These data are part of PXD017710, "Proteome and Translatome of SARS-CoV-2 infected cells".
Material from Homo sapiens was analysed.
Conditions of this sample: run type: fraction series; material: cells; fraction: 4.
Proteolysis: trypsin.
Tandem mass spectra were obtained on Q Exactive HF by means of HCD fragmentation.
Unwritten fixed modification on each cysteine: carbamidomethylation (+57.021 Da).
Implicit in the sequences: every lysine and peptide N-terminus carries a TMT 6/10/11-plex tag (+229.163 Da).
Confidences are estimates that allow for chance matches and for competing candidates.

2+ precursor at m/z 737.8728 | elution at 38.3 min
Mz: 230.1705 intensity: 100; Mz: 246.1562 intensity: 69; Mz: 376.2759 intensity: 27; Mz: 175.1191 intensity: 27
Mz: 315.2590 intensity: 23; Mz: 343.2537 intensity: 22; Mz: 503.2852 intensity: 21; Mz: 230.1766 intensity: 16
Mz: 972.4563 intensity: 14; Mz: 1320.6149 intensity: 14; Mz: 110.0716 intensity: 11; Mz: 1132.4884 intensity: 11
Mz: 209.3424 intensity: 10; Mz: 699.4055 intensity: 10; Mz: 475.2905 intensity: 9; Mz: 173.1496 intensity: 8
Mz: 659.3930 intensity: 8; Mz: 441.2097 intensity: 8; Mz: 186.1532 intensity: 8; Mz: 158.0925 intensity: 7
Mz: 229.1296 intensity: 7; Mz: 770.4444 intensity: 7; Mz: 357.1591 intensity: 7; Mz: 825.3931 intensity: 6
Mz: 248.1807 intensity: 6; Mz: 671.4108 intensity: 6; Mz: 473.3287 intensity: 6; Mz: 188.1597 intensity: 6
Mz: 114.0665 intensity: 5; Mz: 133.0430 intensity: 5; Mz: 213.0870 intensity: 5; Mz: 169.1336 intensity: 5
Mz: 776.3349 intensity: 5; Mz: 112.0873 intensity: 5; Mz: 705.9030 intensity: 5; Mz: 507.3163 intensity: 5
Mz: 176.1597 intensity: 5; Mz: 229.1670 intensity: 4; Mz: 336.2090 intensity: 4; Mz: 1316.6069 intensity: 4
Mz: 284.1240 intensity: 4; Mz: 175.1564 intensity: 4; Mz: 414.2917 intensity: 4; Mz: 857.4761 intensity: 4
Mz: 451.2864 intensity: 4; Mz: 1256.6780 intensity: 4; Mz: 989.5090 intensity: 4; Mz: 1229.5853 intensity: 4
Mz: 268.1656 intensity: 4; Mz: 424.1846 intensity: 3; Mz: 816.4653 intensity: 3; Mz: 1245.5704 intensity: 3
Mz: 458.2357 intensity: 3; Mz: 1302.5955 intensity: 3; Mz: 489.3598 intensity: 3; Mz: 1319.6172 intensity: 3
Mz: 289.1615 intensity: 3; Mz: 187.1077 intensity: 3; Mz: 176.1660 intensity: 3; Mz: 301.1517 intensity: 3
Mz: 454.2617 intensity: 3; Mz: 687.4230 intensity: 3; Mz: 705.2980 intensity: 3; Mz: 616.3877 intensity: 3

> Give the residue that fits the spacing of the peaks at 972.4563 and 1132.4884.
The residue matching the gap of 160.0321 is cysteine (C) with carbamidomethylation, residue mass 160.0306.

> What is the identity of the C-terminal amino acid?
That is arginine (R).

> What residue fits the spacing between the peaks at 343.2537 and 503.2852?
The spacing comes out at 160.0315. That corresponds to cysteine (C) with carbamidomethylation, residue mass 160.0306.

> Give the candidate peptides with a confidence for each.
LCPVASCPDAR - confident

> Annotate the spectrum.
112.0873 R-NH3 immonium, 133.0430 C(cam) immonium, 158.0925 y1-NH3, 175.1191 y1, 213.0870 internal PD, 229.1296 y2-NH3, 230.1705 intact tag, 246.1562 y2, 268.1656 internal PVA, 284.1240 internal PDA, 315.2590 a1, 343.2537 b1, 357.1591 internal CPV, 441.2097 y4-NH3, 458.2357 y4, 475.2905 a2, 503.2852 b2, 671.4108 a4, 699.4055 b4, 705.2980 y6, 770.4444 b5, 776.3349 y7, 857.4761 b6, 972.4563 y9, 1132.4884 y10, 1229.5853 b9

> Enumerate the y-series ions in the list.
y1, y2, y4, y6, y7, y9 and y10.

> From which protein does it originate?
Leucine-rich repeat and WD repeat-containing protein 1 (LRWD1, Q9UFC0), residues 448 to 458.

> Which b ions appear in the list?
b1, b2, b4, b5, b6 and b9.